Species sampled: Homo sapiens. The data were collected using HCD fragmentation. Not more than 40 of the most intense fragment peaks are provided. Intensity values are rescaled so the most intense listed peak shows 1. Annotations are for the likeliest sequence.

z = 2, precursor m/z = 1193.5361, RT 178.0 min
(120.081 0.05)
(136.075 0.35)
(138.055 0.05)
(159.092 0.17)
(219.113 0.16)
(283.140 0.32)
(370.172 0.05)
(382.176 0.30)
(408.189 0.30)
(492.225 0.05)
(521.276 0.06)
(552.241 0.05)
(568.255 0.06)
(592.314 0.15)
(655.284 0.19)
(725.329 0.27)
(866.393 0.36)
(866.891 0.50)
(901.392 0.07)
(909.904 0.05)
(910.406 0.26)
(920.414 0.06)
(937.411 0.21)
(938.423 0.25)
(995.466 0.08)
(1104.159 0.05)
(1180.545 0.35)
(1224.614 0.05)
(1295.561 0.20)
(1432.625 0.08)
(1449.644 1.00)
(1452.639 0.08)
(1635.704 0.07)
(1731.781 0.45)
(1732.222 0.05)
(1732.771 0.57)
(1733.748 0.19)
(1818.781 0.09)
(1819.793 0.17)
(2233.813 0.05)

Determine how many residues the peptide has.
Length: 22 residues.

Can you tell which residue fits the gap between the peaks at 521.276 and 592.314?
Gap of 71.038 observed, consistent with residue mass 71.037 for alanine (A).

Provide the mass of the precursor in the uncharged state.
Using (m/z − 1.00728) × 2, the mass is 2385.058 Da.

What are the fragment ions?
F immonium (120.08), Y immonium (136.08), W immonium (159.09), b2 (219.11), int PGQ (283.14), int SPGQ (370.17), b3 (382.18), y3 (408.19), y4 (521.28), int PGQPGN[+0.9840] (552.24), b4 (568.26), y5 (592.31), b5 (655.28), y14^2 (725.33), y17^2 (866.39), y17^2 13C (866.89), y18-NH3^2 (901.39), y18^2 (909.90), b8 (937.41), y9 (995.47), y11 (1180.55), y12 (1295.56), y14-NH3 (1432.63), y14 (1449.64), y17 (1731.78), y17 13C (1732.77)

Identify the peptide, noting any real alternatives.
FAYWSPGQPGN[+0.9840]GQGSC[+57.0215]VALC[+57.0215]TK, high

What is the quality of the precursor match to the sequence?
The error is +2.4 ppm, given a calculated m/z of 1193.5332.

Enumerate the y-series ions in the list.
y3, y4, y5, y9, y11, y12, y14, y17 and y18.

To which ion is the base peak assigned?
The ion at m/z 1449.644 is y14, corresponding to the last 14 residues (PGNGQGSCVALCTK), charge 1+.